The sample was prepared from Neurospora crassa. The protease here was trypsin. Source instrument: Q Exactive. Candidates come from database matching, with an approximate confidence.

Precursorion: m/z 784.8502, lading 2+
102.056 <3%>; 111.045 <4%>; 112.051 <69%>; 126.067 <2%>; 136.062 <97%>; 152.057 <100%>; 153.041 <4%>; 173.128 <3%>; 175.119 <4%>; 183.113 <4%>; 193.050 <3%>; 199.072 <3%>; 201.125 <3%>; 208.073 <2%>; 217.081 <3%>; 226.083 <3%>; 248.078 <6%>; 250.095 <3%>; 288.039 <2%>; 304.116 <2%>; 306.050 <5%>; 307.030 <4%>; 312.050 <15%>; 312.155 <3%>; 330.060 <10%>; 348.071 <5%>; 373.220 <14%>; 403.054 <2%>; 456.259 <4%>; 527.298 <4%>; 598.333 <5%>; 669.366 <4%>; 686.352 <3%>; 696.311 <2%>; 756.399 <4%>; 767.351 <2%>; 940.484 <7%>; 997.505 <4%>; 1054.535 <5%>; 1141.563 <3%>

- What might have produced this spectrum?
  * LSESGGPSSAAAT[+79.9663]PTR (confidence 99%)

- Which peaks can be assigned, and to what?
  373.220: y3; 940.484: y10-H3PO4; 1054.535: y12-H3PO4; 598.333: y6-H3PO4; 175.119: y1; 456.259: y4-H3PO4; 997.505: y11-H3PO4; 669.366: y7-H3PO4; 183.113: b2-H2O; 527.298: y5-H3PO4; 756.399: y8-H3PO4; 102.056: imm(E); 1141.563: y13-H3PO4; 201.125: b2; 312.155: b3-H2O; 173.128: a2; 696.311: y6; 767.351: y7

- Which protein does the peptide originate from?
  High mobility group protein (NCU02819, V5IQP5), residues 230 to 245.

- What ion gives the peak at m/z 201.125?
  m/z 201.125 = b2; the first 2 residues (LS), charge 1+.

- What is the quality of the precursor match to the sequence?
  Calc. m/z 784.8512, error -1.3 ppm.

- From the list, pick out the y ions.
  y1, y3, y6 and y7.